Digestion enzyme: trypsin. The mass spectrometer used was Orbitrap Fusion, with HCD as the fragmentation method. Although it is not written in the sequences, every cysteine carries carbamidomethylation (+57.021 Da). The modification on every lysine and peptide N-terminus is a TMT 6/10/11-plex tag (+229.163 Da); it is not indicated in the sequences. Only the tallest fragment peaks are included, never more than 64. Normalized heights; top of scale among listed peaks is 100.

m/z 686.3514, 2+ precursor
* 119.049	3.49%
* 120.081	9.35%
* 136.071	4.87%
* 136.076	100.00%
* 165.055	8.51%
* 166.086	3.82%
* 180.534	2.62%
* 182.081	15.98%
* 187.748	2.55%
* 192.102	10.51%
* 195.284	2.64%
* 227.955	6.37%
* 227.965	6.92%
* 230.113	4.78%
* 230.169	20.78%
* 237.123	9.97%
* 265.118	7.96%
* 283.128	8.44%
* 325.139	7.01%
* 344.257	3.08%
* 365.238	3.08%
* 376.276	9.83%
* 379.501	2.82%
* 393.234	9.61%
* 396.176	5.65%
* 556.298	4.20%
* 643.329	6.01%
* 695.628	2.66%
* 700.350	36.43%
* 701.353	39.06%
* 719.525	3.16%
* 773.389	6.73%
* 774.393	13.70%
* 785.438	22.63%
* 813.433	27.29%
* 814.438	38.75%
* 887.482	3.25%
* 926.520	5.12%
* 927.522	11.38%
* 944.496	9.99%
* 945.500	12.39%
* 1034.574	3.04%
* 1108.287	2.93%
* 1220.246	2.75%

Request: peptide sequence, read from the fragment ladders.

Precursor m/z = 686.3514, charge = 2+, neutral mass = 1370.688 Da.

b series, N-terminal end first, starting from the mass of a proton (1.007):
b1 393.234: +392.227 = Y with the terminal +229.16
b2 556.298: +163.064 = Y
b3 643.329: +87.031 = S
b4 700.350: +57.021 = G
b5 813.433: +113.083 = L/I
b6 926.520: +113.087 = L/I
Delta (MH+ - H2O - last b): 427.16 = a gap that this step does not resolve

Reading, N- to C-terminus: YYSGLL{427.16} (unresolved stretches are given as masses). L is written for L/I.

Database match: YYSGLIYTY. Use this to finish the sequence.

YTY accounts for the 427.16 gap (calc. 427.174).
Whole peptide: calculated 1370.696 Da, measured 1370.688.

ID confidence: 90%
Assigned peaks: 136.076 = immonium Y; 182.081 = y1+; 230.169 = intact tag; 265.118 = y2-H2O+; 283.128 = y2+; 365.238 = a1+; 393.234 = b1+; 556.298 = b2+; 643.329 = b3+; 700.350 = b4+; 785.438 = a5+; 813.433 = b5+; 926.520 = b6+